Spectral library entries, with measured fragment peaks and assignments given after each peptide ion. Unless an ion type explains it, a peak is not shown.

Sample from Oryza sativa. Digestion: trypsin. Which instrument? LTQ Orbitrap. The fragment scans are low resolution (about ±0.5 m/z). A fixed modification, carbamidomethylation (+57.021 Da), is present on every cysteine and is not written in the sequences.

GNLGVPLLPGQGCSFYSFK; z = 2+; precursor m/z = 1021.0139
325.0 6 b4-NH3
424.3 5 b5-NH3
441.2 7 b5
442.3 1 b5 M+1
634.4 8 b7-NH3
635.4 1 b7-NH3 M+1
639.4 5 y11++
695.9 2 y12++
747.4 44 b8-NH3
748.5 11 b8-NH3 M+1
764.4 14 b8
765.4 3 b8 M+1
801.1 66 y14++
879.1 3 y16++
935.9 6 y17++
995.4 3 y8
1180.4 3 y10
1181.5 1 y10 M+1
1277.5 100 y11
1278.5 58 y11 M+1
1390.5 17 y12
1391.4 6 y12 M+1
1600.6 68 y14
1601.7 71 y14 M+1
P(correct): 0.99